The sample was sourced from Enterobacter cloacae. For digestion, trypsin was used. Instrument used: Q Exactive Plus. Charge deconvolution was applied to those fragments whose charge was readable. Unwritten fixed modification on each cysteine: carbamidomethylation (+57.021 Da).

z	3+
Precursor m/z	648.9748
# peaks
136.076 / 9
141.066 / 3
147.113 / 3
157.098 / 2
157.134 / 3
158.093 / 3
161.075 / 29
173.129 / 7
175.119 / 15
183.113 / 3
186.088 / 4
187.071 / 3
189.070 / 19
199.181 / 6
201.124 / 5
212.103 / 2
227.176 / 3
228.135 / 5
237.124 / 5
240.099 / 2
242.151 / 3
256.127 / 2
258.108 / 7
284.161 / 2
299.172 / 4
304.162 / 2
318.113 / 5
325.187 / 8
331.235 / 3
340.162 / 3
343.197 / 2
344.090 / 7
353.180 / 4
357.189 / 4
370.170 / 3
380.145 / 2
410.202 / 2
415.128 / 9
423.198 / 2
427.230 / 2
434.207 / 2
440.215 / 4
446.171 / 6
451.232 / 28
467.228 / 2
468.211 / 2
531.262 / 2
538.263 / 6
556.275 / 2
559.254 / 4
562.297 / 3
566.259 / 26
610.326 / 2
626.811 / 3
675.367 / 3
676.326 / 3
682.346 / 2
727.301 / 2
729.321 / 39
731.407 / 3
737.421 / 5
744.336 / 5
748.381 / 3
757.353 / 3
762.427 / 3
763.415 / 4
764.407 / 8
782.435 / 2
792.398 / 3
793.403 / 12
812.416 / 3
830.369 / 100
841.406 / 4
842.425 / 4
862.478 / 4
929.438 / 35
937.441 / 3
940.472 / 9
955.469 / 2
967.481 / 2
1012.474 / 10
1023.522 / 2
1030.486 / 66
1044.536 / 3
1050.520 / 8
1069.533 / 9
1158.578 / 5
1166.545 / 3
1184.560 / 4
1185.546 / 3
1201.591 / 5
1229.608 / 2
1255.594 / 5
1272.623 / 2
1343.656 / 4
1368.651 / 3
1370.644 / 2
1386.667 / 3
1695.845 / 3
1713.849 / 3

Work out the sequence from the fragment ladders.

Precursor neutral mass is 1943.903 Da (m/z 648.9748, charge state 3+).

y ladder from the C-terminus, baseline water + proton = 19.018:
y1 175.119: +156.101 = R
y2 304.162: +129.043 = E
y3 451.232: +147.070 = F
y4 566.259: +115.027 = D
y5 729.321: +163.062 = Y
y6 830.369: +101.048 = T
y7 929.438: +99.069 = V
y8 1030.486: +101.048 = T
y9 1201.591: +171.105 = K(+43.01)
y10 1272.623: +71.032 = A
y11 1386.667: +114.044 = N
From the last y ion up to MH+: 558.24 = a gap, left open

b ions in order from the N-terminus, measured from a proton (1.007):
b2 189.070: +188.063 = a gap that fits G + M, or S + T (order open)
b3 318.113: +129.043 = E
b? 446.171: +128.058 = a gap that fits Q, or A + G (order open)
b? 559.254: +113.083 = L/I
b? 744.336: +185.082 = a gap that fits A + N, or G + Q (order open)

So far the sequence reads <gap 188.063>E<gap 128.058>LNAK(+43.01)TVTYDFER, with masses in place of the unread parts. Each L may be isoleucine.

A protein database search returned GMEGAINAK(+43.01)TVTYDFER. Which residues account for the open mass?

The gap of 188.063 is GM, calculated 188.062.
The gap of 128.058 is GA, calculated 128.059.
Calculated mass 1943.905 Da; observed 1943.903 Da.

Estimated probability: 90%
Annotated peaks:
* 136.076 = immonium Y
* 158.093 = y1-NH3
* 161.075 = a2
* 173.129 = int(TV-CO)
* 175.119 = y1
* 183.113 = int(TV-H2O)
* 186.088 = int(NA)
* 187.071 = int(EG)
* 189.070 = b2
* 201.124 = int(TV)
* 228.135 = int(IN)
* 240.099 = int(EGA-H2O)
* 242.151 = int(GAI)
* 258.108 = int(EGA)
* 299.172 = int(AIN)
* 304.162 = y2
* 318.113 = b3
* 357.189 = int(NAK(+43.01))
* 380.145 = int(TYD)
* 434.207 = y3-NH3
* 446.171 = b5
* 451.232 = y3
* 531.262 = a6
* 559.254 = b6
* 566.259 = y4
* 729.321 = y5
* 744.336 = b8
* 830.369 = y6
* 929.438 = y7
* 1012.474 = y8-H2O
* 1030.486 = y8
* 1184.560 = y9-NH3
* 1201.591 = y9
* 1255.594 = y10-NH3
* 1272.623 = y10
* 1368.651 = y11-H2O
* 1386.667 = y11